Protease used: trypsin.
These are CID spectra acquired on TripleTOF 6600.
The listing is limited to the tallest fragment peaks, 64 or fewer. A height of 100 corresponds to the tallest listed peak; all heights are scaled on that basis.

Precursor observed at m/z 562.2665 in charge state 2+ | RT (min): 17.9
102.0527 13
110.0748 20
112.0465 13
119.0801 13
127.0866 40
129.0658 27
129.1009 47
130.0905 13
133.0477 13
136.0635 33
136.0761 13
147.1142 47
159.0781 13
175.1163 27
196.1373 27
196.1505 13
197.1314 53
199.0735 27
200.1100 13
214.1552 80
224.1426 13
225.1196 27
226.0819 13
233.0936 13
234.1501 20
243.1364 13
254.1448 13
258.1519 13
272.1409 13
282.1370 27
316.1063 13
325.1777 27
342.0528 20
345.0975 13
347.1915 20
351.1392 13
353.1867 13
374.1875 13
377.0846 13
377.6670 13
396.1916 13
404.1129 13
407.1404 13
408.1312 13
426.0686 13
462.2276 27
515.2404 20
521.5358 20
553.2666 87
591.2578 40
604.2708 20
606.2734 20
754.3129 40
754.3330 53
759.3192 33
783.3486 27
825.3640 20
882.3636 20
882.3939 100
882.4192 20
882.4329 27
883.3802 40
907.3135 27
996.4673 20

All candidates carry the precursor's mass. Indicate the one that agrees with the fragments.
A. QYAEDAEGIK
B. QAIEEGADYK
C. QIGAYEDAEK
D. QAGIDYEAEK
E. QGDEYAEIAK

C - QIGAYEDAEK. The b and y ions that match come to 1 for A, 2 for B, 8 for C, 4 for D and 1 for E.

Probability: 0.99
Identified fragments:
| m/z | ion |
|---|---|
| 136.0761 | immonium Y |
| 147.1142 | y1 |
| 214.1552 | a2 |
| 224.1426 | b2-H2O |
| 225.1196 | b2-NH3 |
| 347.1915 | y3 |
| 353.1867 | b4-NH3 |
| 377.6670 | y6++ |
| 462.2276 | y4 |
| 553.2666 | prec-H2O++ |
| 591.2578 | y5 |
| 754.3330 | y6 |
| 759.3192 | b7-H2O |
| 825.3640 | y7 |
| 882.3939 | y8 |